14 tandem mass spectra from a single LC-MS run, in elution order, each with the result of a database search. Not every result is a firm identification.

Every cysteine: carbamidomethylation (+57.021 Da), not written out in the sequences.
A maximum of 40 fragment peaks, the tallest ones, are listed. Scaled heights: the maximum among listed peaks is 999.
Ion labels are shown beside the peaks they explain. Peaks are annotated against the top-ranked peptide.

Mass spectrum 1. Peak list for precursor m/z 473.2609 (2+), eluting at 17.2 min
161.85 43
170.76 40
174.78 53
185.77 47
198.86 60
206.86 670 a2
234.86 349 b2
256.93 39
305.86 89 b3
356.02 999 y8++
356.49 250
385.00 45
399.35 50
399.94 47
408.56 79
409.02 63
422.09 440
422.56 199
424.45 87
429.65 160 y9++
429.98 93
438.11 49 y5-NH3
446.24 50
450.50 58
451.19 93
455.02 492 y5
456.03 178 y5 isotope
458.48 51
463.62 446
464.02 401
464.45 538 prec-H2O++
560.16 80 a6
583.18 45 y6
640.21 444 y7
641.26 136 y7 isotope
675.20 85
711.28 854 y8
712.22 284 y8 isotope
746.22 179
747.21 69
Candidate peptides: {"SFAGKPGGPK": "good"}
PTMs: none | Formula: C43H68N12O12 | Monoisotopic mass: 944.5080 Da | Share of listed intensity explained: 64%

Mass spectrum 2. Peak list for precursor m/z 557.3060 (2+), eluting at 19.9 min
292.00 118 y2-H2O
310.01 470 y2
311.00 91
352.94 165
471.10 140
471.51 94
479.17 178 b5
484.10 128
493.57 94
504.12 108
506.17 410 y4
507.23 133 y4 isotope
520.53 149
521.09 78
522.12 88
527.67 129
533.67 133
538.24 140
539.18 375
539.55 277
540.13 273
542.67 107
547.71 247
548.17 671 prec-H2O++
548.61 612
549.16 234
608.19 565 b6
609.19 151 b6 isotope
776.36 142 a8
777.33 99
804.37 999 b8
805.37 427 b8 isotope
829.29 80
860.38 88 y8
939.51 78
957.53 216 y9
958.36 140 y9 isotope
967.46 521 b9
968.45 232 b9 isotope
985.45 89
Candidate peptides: {"RPPGAEPVYK": "good"}
PTMs: none | Formula: C51H80N14O14 | Monoisotopic mass: 1112.5978 Da | Share of listed intensity explained: 58%

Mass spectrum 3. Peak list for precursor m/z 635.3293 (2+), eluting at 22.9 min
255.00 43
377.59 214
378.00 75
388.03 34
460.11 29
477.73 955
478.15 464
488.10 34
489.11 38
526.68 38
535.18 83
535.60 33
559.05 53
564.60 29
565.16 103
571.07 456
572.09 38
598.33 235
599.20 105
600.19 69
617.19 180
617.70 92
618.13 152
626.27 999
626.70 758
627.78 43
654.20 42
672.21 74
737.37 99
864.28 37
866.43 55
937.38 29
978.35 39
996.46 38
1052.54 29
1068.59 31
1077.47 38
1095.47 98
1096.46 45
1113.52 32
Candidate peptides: none found

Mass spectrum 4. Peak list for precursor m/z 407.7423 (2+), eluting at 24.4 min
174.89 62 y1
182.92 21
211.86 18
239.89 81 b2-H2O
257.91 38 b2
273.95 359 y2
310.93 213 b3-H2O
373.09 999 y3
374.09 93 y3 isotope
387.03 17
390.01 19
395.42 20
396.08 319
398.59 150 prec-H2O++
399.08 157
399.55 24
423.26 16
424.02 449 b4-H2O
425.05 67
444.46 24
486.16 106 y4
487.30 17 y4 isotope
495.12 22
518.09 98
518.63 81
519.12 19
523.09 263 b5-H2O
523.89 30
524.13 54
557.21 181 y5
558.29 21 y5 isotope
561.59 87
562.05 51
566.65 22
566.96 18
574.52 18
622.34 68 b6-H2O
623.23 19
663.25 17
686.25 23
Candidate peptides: {"EQAIVVR": "fair"}

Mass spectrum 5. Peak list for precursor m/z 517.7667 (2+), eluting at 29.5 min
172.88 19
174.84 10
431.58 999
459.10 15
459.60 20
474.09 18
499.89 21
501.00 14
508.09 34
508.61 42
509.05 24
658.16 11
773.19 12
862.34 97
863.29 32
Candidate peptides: unassigned

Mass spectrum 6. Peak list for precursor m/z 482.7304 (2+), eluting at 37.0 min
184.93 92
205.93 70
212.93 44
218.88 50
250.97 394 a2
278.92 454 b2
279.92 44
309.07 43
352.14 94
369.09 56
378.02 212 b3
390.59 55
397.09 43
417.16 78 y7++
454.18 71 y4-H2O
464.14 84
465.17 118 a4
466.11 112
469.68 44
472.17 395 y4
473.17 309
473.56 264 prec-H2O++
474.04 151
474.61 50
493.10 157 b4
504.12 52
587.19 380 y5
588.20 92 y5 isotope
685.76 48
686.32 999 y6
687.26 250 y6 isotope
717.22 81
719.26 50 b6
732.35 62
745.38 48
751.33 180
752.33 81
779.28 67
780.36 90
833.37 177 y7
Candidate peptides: {"MFVDPEAR": "good"}
PTMs: none | Formula: C42H65N11O13S | Monoisotopic mass: 963.4484 Da | Share of listed intensity explained: 67%

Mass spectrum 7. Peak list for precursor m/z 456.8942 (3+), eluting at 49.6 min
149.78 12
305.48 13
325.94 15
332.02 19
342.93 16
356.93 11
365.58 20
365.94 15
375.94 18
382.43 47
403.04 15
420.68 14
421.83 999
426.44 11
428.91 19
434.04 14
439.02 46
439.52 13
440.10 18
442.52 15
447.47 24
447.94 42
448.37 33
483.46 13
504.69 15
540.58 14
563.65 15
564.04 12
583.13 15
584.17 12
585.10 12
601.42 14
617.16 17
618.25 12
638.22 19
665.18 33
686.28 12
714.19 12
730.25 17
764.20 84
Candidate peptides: unassigned

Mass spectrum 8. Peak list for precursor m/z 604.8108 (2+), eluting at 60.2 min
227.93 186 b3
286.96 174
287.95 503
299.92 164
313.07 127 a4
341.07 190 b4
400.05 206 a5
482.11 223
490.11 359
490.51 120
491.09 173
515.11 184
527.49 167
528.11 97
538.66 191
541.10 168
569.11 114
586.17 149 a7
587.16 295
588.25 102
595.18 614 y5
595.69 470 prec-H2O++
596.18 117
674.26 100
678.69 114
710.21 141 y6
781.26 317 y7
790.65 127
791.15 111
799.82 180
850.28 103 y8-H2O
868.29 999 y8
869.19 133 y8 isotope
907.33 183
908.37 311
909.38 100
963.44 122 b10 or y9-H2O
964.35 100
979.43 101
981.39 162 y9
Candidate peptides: {"GGLISADFDSVK": "good"}
PTMs: none | Formula: C53H85N13O19 | Monoisotopic mass: 1207.6085 Da | Share of listed intensity explained: 46%

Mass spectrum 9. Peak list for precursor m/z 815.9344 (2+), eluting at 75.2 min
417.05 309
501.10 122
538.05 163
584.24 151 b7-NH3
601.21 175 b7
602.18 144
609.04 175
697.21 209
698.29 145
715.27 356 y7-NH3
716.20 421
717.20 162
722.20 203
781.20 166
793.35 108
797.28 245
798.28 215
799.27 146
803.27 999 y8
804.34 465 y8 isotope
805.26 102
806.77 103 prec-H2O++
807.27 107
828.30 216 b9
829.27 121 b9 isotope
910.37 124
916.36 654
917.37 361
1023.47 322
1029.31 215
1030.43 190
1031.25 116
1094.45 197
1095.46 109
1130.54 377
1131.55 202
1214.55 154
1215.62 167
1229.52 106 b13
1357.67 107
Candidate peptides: {"ANISSGAVQASRSVAGR": "speculative"}

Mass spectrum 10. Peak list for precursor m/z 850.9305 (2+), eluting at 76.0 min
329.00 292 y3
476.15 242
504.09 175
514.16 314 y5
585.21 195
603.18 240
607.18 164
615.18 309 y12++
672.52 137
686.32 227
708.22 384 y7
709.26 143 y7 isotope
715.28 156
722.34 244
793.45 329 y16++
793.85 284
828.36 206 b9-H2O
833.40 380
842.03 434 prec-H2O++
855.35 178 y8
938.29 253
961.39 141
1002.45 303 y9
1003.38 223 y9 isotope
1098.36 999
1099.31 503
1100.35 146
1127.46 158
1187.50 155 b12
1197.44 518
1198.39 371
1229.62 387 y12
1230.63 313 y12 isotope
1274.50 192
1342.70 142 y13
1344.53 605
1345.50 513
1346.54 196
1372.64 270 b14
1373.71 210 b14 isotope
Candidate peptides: {"DGSVIGGLFFGHGQPGR": "good"}
PTMs: none | Formula: C76H113N23O22 | Monoisotopic mass: 1699.8431 Da | Share of listed intensity explained: 39%

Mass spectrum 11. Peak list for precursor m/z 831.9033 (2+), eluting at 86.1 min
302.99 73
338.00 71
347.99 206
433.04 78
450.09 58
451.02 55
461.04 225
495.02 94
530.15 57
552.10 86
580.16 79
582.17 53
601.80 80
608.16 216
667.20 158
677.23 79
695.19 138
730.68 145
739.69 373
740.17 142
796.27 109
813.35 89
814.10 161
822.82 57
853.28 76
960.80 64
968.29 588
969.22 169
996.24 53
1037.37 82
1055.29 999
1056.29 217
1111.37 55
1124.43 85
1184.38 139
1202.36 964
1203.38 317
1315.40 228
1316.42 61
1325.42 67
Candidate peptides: none found

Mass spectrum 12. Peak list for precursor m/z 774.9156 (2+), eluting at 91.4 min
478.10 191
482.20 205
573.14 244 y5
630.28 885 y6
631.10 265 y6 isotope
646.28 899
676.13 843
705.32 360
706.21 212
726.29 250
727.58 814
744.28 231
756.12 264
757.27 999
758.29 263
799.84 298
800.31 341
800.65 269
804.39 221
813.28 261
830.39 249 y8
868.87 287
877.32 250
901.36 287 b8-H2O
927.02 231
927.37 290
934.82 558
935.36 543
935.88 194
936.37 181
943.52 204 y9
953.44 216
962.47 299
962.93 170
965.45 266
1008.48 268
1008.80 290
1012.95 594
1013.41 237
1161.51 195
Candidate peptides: {"EVDYVLSIGGIEVR": "fair"}

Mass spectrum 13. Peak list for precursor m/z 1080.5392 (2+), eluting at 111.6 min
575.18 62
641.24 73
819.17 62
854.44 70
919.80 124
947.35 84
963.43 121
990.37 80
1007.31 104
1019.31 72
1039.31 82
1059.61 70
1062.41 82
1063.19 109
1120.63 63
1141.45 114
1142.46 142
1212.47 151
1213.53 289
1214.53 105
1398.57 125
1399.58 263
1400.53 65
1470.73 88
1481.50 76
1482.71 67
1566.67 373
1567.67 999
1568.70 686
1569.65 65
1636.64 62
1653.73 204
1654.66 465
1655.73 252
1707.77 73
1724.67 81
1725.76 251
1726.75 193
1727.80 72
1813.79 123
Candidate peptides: unknown

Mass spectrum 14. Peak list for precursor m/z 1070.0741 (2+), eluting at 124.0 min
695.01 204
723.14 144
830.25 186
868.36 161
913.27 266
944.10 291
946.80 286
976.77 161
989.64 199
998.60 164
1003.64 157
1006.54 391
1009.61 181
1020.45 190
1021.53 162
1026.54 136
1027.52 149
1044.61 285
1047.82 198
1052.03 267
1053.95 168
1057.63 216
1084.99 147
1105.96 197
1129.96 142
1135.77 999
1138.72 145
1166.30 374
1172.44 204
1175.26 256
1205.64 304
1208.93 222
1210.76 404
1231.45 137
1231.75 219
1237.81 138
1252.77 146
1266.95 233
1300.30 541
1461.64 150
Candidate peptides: no reliable match

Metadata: Sample species: Rhizobium cf. leguminosarum. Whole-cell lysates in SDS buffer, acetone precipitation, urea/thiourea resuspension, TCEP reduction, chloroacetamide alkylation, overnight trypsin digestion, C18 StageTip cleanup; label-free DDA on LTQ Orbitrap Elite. Proteins were cut into peptides with trypsin. Instrument used: LTQ Orbitrap Elite. Fragmentation used: CID. Fragment tolerance: 0.5 m/z.